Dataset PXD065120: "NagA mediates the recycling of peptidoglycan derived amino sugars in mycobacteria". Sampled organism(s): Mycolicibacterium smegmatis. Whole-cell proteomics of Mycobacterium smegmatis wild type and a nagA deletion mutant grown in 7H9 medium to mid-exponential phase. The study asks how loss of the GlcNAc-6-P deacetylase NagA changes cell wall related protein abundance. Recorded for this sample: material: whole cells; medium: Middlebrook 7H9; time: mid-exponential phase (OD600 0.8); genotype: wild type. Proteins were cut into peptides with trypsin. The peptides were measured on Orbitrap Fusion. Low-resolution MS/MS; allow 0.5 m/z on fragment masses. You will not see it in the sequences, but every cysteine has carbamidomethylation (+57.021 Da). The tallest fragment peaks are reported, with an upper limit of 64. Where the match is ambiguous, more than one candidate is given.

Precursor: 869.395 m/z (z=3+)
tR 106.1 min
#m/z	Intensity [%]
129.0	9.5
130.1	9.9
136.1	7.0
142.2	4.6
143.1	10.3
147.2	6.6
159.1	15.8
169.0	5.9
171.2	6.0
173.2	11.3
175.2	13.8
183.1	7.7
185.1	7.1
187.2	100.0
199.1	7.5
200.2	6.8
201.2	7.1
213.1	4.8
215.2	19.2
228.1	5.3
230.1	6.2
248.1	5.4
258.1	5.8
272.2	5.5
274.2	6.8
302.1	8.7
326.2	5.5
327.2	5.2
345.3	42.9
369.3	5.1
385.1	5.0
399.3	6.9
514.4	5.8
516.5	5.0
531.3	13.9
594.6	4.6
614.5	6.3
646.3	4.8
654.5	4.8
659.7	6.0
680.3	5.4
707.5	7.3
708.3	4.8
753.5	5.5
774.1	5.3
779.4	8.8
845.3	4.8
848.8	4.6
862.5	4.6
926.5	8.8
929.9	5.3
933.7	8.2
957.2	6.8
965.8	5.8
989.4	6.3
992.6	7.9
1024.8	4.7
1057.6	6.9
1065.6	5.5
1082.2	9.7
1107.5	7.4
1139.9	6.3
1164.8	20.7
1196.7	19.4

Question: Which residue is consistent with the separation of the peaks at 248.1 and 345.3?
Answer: Here the gap is 97.2, a match for proline (P) with its residue mass of 97.1.

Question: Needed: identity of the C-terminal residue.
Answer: The residue is lysine (K).

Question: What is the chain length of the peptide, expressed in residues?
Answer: Peptide length = 21 residues.

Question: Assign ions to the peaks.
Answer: y1+ at 147.2, y2+ at 248.1, y3+ at 345.3, y3++ at 173.2, y4+ at 531.3, y6+ at 779.4, y7+ at 926.5, y8+ at 1057.6, y17++ at 1082.2, y19++ at 1196.7, b2+ at 215.2, y1-NH3+ at 130.1, y4-NH3+ at 514.4, a2+ at 187.2, imm(W) at 159.1

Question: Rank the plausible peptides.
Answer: TLNDDAFVRDWSEMFTM(+15.99)WPTK
Assignment confidence: highly likely
Other contenders: TLNDDAFVRDWSEM(+15.99)FTMWPTK - less likely
The doubt is over which residue is modified.

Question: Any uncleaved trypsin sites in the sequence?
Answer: 1 (after R9).